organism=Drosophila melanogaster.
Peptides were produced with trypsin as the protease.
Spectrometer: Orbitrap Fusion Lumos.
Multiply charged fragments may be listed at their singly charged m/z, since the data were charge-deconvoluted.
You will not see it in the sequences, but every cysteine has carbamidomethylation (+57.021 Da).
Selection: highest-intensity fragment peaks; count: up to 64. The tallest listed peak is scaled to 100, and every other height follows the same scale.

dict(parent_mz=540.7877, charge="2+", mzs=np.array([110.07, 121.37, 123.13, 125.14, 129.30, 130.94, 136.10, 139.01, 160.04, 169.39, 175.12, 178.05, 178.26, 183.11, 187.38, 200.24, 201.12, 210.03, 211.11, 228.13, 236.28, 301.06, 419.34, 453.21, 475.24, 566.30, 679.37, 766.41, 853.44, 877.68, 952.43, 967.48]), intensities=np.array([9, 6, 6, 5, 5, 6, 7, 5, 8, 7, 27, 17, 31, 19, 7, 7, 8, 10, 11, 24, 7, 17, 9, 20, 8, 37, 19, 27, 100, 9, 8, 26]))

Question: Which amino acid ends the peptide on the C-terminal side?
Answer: Arginine, i.e. R.

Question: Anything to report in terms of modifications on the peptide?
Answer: No, none to report.

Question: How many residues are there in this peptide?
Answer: A total of 9 residues.

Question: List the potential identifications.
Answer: LNSSIIYDR (very high, 99%)

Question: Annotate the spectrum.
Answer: 175.12 -> y1 | 183.11 -> int. SI-H2O | 201.12 -> int. SI | 211.11 -> b2-NH3 | 228.13 -> b2 | 453.21 -> y3 | 475.24 -> y8-H2O++ | 566.30 -> y4 | 679.37 -> y5 | 766.41 -> y6 | 853.44 -> y7 | 967.48 -> y8

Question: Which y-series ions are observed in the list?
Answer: y1, y3, y4, y5, y6, y7 and y8.

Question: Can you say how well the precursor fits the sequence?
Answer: Error in ppm: -0.3 (calculated m/z 540.7878).

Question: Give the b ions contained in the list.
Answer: b2.